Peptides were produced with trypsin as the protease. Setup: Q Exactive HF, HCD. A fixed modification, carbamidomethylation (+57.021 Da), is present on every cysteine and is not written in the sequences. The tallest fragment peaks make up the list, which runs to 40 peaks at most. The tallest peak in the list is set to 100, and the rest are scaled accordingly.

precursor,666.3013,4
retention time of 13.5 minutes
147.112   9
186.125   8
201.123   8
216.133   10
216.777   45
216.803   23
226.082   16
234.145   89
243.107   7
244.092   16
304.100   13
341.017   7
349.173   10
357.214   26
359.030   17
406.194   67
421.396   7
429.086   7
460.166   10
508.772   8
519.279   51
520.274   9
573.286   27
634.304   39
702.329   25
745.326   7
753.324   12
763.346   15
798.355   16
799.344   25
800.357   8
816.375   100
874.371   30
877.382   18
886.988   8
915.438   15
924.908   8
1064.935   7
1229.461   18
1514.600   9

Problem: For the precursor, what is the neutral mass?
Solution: With 1.00728 as the proton mass, (m/z − 1.00728) × 4 = 2661.176 Da.

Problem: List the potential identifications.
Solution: KVESEENVNQDRNQDNEDIGDSK - 0.99

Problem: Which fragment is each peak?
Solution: 816.375 is b7 | 234.145 is y2 | 406.194 is y4 | 519.279 is y5 | 634.304 is y6 | 874.371 is y15^2+ | 573.286 is b5 | 357.214 is b3 | 702.329 is b6 | 799.344 is b7-17 | 877.382 is y8 | 226.082 is int. EN-18 | 244.092 is int. EN | 798.355 is b7-18 | 763.346 is y7 | 915.438 is b8 | 753.324 is y13^2+ | 216.133 is y2-18 | 349.173 is y3 | 460.166 is int. SEEN | 147.112 is y1 | 745.326 is y7-18 | 243.107 is int. NQ

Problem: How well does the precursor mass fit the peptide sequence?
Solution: The theoretical m/z is 666.3010, which gives an error of +0.4 ppm.

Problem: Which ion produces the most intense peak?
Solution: m/z 816.375 corresponds to b7, i.e. the first 7 residues (KVESEEN), charge 1+.